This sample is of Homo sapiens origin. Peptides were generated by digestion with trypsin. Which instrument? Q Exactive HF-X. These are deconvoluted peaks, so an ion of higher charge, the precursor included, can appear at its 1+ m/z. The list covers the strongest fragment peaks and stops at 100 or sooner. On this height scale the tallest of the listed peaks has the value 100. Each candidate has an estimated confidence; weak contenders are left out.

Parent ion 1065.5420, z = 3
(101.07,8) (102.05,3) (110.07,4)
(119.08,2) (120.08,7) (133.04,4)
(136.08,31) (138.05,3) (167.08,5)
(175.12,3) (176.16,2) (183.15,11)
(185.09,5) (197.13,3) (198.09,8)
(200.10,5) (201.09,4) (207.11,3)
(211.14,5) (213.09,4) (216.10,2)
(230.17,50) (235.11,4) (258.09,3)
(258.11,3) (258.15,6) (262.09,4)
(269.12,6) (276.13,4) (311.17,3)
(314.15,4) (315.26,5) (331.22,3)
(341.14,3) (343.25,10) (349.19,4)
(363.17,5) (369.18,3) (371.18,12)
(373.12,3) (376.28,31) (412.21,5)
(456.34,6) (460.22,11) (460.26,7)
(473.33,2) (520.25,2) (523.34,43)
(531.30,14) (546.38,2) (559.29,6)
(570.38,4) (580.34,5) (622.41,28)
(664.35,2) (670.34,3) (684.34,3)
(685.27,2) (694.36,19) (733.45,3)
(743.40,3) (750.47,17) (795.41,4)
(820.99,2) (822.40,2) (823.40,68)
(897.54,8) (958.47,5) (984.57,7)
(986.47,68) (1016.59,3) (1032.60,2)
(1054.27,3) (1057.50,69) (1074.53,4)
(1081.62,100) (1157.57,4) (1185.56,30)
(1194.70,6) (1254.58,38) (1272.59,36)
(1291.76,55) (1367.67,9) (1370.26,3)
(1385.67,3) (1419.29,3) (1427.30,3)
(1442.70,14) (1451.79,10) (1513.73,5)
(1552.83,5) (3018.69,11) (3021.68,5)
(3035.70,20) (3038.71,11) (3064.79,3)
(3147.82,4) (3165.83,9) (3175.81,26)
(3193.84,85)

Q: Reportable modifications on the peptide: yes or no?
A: Yes (a TMT 6/10/11-plex tag on the N-terminus, carbamidomethylation on C15 and a TMT 6/10/11-plex tag on K24).

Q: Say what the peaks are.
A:
101.07: imm(Q)
102.05: imm(E)
120.08: imm(F)
133.04: imm(C(cam))
136.08: imm(Y)
167.08: internal-PS-H2O
183.15: internal-PL-CO
185.09: internal-PS
198.09: internal-QS-H2O
200.10: internal-AQ
201.09: internal-EA
207.11: internal-AY-CO
211.14: internal-PL
216.10: internal-QS
230.17: intact tag
235.11: internal-AY
258.09: internal-C[Carbamidomethyl]P
258.11: internal-GAE
258.15: internal-SLG
262.09: internal-TC[Carbamidomethyl]
276.13: internal-FQ
331.22: b(1)
363.17: internal-YAQ
371.18: internal-C[Carbamidomethyl]PL
376.28: y(1)
460.22: internal-PSFQ
460.26: b(2)
523.34: y(2)
531.30: b(3)
559.29: internal-PSFQV
622.41: y(3)
694.36: b(4)
733.45: y(4)-NH3
750.47: y(4)
795.41: a(5)
823.40: b(5)
897.54: y(5)
958.47: a(6)
984.57: y(6)
986.47: b(6)
1057.50: b(7)
1081.62: y(7)
1157.57: a(8)
1185.56: b(8)
1194.70: y(8)
1254.58: b(9)-H2O
1272.59: b(9)
1291.76: y(9)
1367.67: b(10)-H2O
1385.67: b(10)
1442.70: b(11)
1451.79: y(10)
1513.73: b(12)
1552.83: y(11)

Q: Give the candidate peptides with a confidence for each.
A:
  [TMT6plex]-TEAYEYAQSLGAETC[Carbamidomethyl]PLPSFQVFK[TMT6plex] 99%